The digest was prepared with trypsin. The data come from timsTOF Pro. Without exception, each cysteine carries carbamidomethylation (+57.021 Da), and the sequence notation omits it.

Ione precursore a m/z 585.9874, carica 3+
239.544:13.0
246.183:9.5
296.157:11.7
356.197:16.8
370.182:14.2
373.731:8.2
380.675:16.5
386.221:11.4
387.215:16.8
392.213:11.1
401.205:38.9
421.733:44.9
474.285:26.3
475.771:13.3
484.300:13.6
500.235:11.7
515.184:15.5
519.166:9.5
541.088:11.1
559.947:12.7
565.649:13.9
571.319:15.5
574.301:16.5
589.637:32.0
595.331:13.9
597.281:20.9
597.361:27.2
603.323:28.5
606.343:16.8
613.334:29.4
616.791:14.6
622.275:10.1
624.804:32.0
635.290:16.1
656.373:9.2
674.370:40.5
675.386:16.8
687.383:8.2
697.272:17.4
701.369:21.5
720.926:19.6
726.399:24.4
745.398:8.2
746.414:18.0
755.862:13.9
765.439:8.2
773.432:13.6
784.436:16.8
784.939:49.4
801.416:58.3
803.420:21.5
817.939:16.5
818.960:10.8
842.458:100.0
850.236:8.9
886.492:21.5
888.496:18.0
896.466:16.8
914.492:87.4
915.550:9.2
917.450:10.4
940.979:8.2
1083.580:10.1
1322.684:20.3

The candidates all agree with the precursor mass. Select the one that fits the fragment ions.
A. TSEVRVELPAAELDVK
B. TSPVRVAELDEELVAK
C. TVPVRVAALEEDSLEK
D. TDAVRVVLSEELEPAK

Candidate A, TSEVRVELPAAELDVK. Matching the b and y ions to the spectrum gives 11 for A, 2 for B, 1 for C and 0 for D.

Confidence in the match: 99%
Peak assignments: 246.183: y2, 474.285: y4, 603.323: y5, 674.370: y6, 745.398: y7, 842.458: y8, 421.733: y8(2+), 784.436: y14(2+), 801.416: b7, 401.205: b7(2+), 914.492: b8, 656.373: y6-H2O, 818.960: y15-H2O(2+), 896.466: b8-H2O, 886.492: a8, 597.281: int(PAAELD)